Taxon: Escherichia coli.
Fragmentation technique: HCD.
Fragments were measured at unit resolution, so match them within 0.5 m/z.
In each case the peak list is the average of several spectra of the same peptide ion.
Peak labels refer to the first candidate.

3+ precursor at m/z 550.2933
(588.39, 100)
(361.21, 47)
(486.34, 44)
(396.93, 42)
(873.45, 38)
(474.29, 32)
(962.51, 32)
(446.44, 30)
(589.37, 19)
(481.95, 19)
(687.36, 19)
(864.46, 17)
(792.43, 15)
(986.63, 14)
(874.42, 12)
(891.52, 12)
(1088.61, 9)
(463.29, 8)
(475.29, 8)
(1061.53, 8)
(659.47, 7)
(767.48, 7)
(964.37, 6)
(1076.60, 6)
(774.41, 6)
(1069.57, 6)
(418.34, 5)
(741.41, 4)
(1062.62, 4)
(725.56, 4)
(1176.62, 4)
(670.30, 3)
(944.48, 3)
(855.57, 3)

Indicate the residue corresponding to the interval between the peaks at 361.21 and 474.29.
That is a gap of 113.08, so it matches leucine or isoleucine (L/I) (residue mass 113.08).

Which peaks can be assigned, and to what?
361.21 -> y(3); 474.29 -> y(4); 687.36 -> y(6); 873.45 -> y(8); 986.63 -> y(9); 891.52 -> b(8); 446.44 -> b(8)^2; 962.51 -> b(9); 481.95 -> b(9)^2; 1061.53 -> b(10); 670.30 -> y(6)-NH3; 741.41 -> y(7)-NH3; 1069.57 -> y(10)-H2O; 944.48 -> b(9)-H2O; 588.39 -> y(5) or b(11)^2; 475.29 -> y(4) iso1; 874.42 -> y(8) iso1; 1062.62 -> b(10) iso1

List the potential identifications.
VPVEHTLDAVNIADR, 0.99